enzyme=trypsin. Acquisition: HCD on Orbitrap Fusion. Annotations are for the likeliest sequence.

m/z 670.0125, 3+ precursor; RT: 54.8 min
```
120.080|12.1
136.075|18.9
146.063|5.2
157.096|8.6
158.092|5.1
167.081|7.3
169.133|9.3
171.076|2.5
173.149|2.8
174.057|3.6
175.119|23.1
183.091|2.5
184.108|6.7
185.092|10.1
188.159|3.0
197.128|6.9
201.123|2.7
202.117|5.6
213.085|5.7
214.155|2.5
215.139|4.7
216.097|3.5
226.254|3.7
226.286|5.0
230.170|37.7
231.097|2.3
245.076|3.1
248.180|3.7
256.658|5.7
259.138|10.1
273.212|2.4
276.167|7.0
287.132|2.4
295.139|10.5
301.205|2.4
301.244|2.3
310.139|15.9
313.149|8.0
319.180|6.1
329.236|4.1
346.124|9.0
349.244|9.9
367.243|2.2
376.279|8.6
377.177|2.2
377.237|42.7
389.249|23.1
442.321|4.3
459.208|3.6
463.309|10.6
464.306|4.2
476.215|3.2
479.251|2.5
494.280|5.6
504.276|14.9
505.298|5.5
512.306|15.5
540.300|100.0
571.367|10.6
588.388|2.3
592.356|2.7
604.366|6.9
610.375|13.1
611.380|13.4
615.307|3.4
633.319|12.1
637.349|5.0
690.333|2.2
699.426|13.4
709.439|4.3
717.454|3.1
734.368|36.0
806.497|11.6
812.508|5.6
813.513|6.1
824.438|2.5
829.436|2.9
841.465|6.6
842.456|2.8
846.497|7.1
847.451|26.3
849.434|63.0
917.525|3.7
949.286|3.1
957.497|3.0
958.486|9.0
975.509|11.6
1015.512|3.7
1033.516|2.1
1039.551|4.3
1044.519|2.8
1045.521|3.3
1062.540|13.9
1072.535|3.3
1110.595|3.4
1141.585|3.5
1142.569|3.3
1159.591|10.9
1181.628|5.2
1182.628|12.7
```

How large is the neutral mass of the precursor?
By the relation M = (m/z − 1.00728) × 3, M is 2007.016 Da.

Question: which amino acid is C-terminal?
Arginine, written R.

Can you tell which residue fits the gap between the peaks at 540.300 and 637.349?
A gap of 97.049 fits proline (P), residue mass 97.053.

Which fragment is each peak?
y1 175.119, y2 276.167, y3 389.249, y4 504.276, y5 633.319, y6 734.368, y7 847.451, y8 975.509, y9 1062.540, y10 1159.591, b1 377.237, b2 540.300, b3 637.349, b5 849.434, b7 1033.516, y1-NH3 158.092, y2-NH3 259.138, y5-H2O 615.307, y7-H2O 829.436, y8-H2O 957.497, y8-NH3 958.486, y8-H2O^2 479.251, y9-NH3 1045.521, y10-H2O 1141.585, y10-NH3 1142.569, b7-H2O 1015.512, a1 349.244, a2 512.306, internal PS-CO 157.096, internal PS-H2O 167.081, internal PS 185.092, internal LT-H2O 197.128, internal PD 213.085, internal LT 215.139, internal SQ 216.097, internal TE 231.097, internal ED 245.076, internal PSQ-H2O 295.139, internal PPD 310.139, internal PSQ 313.149, internal TED 346.124, internal LTED 459.208, Imm-F 120.080, Imm-Y 136.075, tag ion 230.170

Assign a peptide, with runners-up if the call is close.
(+229.16)-FYPPDPSQLTEDITR
Estimated probability: 0.99
Not ruled out: none

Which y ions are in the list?
y1, y2, y3, y4, y5, y6, y7, y8, y9 and y10.

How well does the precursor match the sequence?
The calculated m/z equals 670.0123; accordingly, the error equals +0.2 ppm.

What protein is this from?
Band 4.1-like protein 2 (EPB41L2, O43491), residues 296 to 310.